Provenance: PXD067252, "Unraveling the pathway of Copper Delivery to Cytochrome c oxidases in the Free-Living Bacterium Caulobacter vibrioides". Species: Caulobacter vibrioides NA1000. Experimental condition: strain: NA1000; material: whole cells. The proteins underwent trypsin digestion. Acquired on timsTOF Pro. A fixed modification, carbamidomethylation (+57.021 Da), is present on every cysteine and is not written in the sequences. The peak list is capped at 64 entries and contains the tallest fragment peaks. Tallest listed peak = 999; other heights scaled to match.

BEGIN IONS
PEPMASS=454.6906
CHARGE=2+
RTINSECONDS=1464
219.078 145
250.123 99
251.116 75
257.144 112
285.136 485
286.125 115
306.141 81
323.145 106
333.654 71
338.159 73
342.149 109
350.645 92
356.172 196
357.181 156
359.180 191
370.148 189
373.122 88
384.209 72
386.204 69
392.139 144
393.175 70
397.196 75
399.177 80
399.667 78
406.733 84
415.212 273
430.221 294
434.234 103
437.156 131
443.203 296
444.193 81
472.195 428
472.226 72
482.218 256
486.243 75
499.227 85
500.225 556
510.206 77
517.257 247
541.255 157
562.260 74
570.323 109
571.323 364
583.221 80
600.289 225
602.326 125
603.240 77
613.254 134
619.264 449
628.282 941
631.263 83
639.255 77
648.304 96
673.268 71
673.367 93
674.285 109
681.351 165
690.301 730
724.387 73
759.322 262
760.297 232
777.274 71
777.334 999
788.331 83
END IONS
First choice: MSAFHGQM
ID confidence: firm
Modified residues: none; Calculated mass: 907.3680 Da; Precursor error: -1.5 ppm; Share of listed intensity explained: 33%; Cleavages seen: 6 of 7; Species: Caulobacter vibrioides; Precursor neutral mass: 907.367 Da; Termini: one end was not made by the enzyme; Order not fixed by the main ion series: H5-G6
Assignments:
- b2, 219.078
- internal SAF, 306.141
- internal HGQ, 323.145
- internal AFH, 356.172
- internal SAFH, 443.203
- y4, 472.195
- b6-H2O, 613.254
- y5, 619.264
- b6, 631.263
- y6-NH3, 673.268
- y6, 690.301
- b7, 759.322
- y7, 777.334